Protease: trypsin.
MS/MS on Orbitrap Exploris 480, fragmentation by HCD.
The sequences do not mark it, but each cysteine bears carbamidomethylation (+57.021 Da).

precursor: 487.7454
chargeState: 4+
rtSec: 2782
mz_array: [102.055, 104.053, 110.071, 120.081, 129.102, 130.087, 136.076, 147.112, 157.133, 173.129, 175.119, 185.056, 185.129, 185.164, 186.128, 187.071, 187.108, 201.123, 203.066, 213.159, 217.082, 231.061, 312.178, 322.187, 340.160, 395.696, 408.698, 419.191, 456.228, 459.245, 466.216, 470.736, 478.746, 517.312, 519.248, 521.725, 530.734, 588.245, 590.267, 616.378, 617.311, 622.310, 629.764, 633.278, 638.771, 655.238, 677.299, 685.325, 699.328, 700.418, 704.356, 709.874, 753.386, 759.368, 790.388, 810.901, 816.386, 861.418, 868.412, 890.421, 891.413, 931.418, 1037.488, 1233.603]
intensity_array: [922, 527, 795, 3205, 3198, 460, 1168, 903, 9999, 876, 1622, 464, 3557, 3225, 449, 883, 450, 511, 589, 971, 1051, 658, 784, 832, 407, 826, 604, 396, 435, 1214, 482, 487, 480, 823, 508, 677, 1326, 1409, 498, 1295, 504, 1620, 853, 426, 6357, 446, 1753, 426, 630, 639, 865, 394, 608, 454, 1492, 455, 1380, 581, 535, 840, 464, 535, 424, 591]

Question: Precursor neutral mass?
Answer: Neutral mass = 4 × (m/z − 1.00728) = 1946.952 Da.

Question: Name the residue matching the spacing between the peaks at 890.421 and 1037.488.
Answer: The observed gap, 147.067, agrees with the residue mass of phenylalanine (F), 147.068.

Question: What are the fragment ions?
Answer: imm E = 102.055; imm F = 120.081; y1-H2O = 129.102; y1-NH3 = 130.087; y1 = 147.112; a2 = 185.164; b2 = 213.159; y9++ = 519.248; y11++ = 617.311; y6 = 704.356; y13++ = 709.874; y14++ = 753.386; y15++ = 810.901; y16++ = 868.412; y8 = 890.421; y9 = 1037.488; y11 = 1233.603

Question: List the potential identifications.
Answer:
* LVDDSGKPVFGEGENKEK | 99%

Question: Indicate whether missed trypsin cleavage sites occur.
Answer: It contains 1, located after K16.